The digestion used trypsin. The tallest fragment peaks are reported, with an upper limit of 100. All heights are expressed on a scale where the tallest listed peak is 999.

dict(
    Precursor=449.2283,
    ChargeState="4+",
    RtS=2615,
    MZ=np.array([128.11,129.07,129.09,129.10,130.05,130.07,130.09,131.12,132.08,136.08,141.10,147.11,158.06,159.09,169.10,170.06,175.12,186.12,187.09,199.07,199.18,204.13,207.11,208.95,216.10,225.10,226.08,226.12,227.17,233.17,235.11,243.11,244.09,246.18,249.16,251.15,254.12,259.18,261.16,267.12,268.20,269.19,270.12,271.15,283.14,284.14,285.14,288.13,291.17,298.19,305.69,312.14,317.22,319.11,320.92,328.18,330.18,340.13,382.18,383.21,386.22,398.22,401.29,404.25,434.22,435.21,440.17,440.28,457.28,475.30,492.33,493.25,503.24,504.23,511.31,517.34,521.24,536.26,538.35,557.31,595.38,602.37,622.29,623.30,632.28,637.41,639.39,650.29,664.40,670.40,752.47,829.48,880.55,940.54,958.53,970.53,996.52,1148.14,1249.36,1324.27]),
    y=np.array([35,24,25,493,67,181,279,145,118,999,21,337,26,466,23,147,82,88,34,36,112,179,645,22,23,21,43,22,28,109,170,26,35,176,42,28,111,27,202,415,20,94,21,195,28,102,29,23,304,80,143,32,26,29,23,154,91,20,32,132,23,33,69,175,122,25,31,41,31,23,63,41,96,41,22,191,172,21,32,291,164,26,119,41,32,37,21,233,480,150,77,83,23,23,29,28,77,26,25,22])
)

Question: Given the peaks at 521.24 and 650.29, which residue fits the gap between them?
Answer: The residue mass of glutamate (E) is 129.04, which matches the gap of 129.05.

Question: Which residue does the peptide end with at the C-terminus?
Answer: It is lysine (K).

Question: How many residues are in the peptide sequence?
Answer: Residues: 14.

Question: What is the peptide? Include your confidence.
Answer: NRYSEWENLRELGK
ID confidence: 0.99
Alternatives: none close

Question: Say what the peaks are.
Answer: immonium Y (136.08), y1-H2O (129.10), immonium W (159.09), y1 (147.11), y1-NH3 (130.09), b5 (650.29), b2 (271.15), y2 (204.13), b4 (521.24), b3 (434.22), b2-NH3 (254.12), b4-H2O (503.24), y2-H2O (186.12), y7 (829.48), a4 (493.25), b5-H2O (632.28), y8 (958.53), y3 (317.22), y5 (602.37)